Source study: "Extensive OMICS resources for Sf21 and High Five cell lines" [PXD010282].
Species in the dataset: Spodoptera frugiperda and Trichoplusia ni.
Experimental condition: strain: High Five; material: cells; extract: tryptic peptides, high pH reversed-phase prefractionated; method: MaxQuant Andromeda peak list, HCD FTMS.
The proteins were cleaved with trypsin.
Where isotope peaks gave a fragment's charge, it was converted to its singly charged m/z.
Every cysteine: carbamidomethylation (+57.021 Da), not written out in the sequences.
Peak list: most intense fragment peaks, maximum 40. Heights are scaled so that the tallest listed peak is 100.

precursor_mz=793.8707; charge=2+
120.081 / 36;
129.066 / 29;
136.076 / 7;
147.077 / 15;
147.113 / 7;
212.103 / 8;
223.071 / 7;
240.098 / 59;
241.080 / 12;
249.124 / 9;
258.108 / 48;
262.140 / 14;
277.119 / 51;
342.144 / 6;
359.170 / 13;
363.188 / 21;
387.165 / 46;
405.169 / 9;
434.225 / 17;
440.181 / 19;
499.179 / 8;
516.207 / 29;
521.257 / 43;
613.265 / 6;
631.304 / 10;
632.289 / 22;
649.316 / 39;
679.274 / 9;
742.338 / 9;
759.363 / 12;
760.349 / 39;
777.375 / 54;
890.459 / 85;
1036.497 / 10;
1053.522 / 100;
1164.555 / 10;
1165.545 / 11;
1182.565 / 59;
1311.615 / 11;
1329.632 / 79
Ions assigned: {"147.113": "y1", "262.140": "y2", "363.188": "y3", "434.225": "y4", "521.257": "y5", "649.316": "y6", "777.375": "y7", "890.459": "y8", "1053.522": "y9", "1182.565": "y10", "1329.632": "y11", "258.108": "b2", "631.304": "y6-H2O", "632.289": "y6-NH3", "759.363": "y7-H2O", "760.349": "y7-NH3", "1036.497": "y9-NH3", "1164.555": "y10-H2O", "1165.545": "y10-NH3", "1311.615": "y11-H2O", "240.098": "b2-H2O", "241.080": "b2-NH3", "387.165": "b3-H2O", "516.207": "b4-H2O", "679.274": "b5-H2O", "249.124": "internal-FE-CO", "277.119": "internal-FE", "440.181": "internal-FEY", "120.081": "Imm-F", "136.076": "Imm-Y"}
Matches:
#1 EQFEYLQQSATDK, high
Backbone bonds with an ion: 11 of 12
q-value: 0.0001
Protein match: Ankyrin-1-like isoform X1 (LOC113497879, A0A7E5VYS0)
Order taken from the database: E1-Q2